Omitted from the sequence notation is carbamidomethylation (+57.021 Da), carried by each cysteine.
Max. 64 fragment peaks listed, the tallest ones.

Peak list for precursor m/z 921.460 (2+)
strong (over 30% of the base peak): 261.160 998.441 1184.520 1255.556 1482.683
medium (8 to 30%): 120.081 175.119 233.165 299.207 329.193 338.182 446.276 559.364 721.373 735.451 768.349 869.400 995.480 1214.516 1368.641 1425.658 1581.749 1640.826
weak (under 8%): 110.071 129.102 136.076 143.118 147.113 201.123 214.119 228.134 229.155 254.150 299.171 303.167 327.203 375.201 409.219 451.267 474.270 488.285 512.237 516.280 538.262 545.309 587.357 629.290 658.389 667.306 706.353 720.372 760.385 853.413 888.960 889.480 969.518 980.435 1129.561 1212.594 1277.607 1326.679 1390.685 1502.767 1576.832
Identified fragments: y10 1255.556, y9 1184.520, y13 1482.683, b2 261.160, y8 998.441, a2 233.165, y14 1581.749, y7 869.400, immonium F 120.081, y12 1425.658, y11 1368.641, y1 175.119, a5 446.276, y6 768.349, b5 474.270, int. GGI 228.134, int. GGIA 299.171, int. VGGI 327.203, int. VGG 214.119, y4 538.262, b6 587.357, y3 409.219, y5 667.306, y8-H2O 980.435, b7 658.389
Sequence: LFVGGIAWETTEESFR
Confidence in the match: near certain
Modifications: none
Elemental formula: C85H124N20O26
Theoretical neutral mass: 1840.8996 Da
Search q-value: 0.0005
Residues whose order the peaks leave open: L1-F2, S14-F15

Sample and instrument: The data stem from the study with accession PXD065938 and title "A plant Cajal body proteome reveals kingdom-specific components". Sampled organism(s): Nicotiana benthamiana. Conditions of this sample: material: leaf nuclear fractions and isolated Cajal bodies; extract: fluorescence-activated sorted nuclei and particles, crosslink reversed; method: label-free, Orbitrap Exploris 480, top20 HCD; pooled peak list. Enzyme used for proteolysis: trypsin. Note that fragments of known charge are reported as if singly charged.